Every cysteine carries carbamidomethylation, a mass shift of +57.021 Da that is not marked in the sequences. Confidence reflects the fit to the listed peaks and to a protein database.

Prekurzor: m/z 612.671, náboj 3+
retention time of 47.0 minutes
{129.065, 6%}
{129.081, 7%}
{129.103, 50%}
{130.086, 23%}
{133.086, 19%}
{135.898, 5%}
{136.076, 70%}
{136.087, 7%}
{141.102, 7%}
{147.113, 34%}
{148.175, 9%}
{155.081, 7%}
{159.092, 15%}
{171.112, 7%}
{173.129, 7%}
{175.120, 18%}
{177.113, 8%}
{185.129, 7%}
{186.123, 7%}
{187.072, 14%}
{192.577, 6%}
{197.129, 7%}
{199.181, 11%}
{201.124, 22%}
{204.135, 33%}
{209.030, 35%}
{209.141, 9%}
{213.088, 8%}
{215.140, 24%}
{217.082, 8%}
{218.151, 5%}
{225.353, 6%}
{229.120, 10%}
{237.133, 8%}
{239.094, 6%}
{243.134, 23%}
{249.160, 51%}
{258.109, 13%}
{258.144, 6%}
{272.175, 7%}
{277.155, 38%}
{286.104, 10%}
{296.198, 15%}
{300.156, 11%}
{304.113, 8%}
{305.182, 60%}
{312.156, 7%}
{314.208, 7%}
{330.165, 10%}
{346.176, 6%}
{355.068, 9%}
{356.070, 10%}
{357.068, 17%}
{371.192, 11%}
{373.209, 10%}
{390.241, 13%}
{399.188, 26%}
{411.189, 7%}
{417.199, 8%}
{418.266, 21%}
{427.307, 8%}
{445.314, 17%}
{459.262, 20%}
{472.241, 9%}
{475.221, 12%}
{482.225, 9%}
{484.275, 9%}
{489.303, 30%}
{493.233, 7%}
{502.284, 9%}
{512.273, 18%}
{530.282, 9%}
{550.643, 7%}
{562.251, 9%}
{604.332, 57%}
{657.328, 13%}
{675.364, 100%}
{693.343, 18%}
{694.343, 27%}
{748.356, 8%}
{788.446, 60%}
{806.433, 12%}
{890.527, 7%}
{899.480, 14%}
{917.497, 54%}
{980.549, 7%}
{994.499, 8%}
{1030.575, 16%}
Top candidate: IYISESLIELADALTGK (high, 99%)
PTMs: none
Chemical formula: C83H138N18O28
Intensity explained: 66%
Cleavages seen: 13 of 16
Order taken from the database: I1-Y2, S4-S6
Ion assignments: 129.103 -> y1-H2O | 130.086 -> y1-NH3 | 136.076 -> immonium Y | 147.113 -> y1 | 185.129 -> LA internal | 186.123 -> y2-H2O | 187.072 -> AD internal | 197.129 -> LT-H2O internal | 201.124 -> y4-NH3++ | 204.135 -> y2 | 215.140 -> LT internal | 217.082 -> SE internal | 243.134 -> IE internal | 249.160 -> a2 | 258.109 -> ADA internal | 277.155 -> b2 | 286.104 -> SES-H2O internal | 296.198 -> SLI-H2O internal | 300.156 -> LAD internal | 304.113 -> SES internal | 305.182 -> y3 | 312.156 -> ISE-H2O internal | 314.208 -> SLI internal | 330.165 -> ISE internal | 371.192 -> LADA internal | 390.241 -> b3 | 417.199 -> ISES internal | 418.266 -> y4 | 459.262 -> b4-H2O | 489.303 -> y5 | 493.233 -> YISE internal | 604.332 -> y6 | 675.364 -> y7 | 693.343 -> b6 | 788.446 -> y8 | 806.433 -> b7 | 899.480 -> y9-H2O | 917.497 -> y9 | 1030.575 -> y10

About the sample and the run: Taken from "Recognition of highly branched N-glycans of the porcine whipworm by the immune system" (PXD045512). The sample was sourced from Trichuris suis. SDS-PAGE band excised, reduced, alkylated, in-gel trypsin digestion; nano-LC on Acclaim PepMap C18 (25 cm) with acetonitrile/formic acid gradient; Q Exactive HF Orbitrap, positive mode, top-10 HCD data-dependent acquisition. Protein digestion was performed with trypsin.